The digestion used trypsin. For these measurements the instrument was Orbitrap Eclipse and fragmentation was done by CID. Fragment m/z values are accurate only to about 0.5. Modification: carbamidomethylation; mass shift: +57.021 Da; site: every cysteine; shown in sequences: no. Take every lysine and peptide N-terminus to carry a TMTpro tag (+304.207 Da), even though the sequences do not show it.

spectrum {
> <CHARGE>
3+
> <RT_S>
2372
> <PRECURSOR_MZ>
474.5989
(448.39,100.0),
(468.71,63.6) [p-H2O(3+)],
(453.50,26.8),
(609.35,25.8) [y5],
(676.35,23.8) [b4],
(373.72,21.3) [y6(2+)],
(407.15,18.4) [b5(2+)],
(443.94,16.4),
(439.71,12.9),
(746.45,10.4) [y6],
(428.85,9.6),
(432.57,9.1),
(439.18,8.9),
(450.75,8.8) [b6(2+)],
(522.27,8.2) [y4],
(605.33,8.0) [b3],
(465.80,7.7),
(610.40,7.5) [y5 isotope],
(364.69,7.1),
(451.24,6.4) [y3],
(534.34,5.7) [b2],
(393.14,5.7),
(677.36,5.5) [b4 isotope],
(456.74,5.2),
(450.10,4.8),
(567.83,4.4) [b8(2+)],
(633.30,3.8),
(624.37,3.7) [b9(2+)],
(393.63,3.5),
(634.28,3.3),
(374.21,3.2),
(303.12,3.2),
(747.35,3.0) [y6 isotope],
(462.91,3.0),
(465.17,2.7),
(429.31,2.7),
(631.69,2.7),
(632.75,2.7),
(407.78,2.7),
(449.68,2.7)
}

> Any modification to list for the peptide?
The answer is no.

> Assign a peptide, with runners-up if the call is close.
TQAAHSAYLR
Est. probability: 99%